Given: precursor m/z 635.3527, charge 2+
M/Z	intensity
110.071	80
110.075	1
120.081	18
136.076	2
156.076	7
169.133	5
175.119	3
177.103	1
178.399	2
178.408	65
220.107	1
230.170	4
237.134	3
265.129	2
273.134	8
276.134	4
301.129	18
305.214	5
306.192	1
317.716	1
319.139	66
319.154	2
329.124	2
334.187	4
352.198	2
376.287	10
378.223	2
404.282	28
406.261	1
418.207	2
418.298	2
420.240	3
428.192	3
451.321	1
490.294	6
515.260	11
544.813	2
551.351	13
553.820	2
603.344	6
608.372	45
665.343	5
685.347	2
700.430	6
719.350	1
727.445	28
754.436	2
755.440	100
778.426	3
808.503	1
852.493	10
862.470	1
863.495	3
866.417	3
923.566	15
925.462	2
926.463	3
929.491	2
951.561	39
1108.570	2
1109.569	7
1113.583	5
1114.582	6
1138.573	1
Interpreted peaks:
y2: 319.139
y3: 418.207
y4: 515.260
y6: 719.350
y7: 866.417
b1: 404.282
b2: 551.351
b3: 608.372
b4: 755.440
b5: 852.493
b6: 951.561
b7(2+): 544.813
y2-H2O: 301.129
a1: 376.287
a4: 727.445
a6: 923.566
internal VH: 237.134
internal PVH: 334.187
imm(H): 110.071
imm(F): 120.081
imm(Y): 136.076
tag ion: 305.214
Putative peptide: [+304.2071]-VFGFPVHY (0.99)
Molecular formula: C58[13C]7H89N11[15N]2O13; Calculated monoisotopic mass: 1268.6878 Da; Error: +2.4 ppm; Bonds covered: 7 of 7; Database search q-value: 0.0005; Neutral mass: 1268.691 Da

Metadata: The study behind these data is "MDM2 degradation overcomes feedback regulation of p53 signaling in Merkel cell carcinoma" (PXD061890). This sample is of Homo sapiens origin. The enzyme used for digestion was trypsin. Recorded with HCD fragmentation (instrument: Orbitrap Fusion Lumos).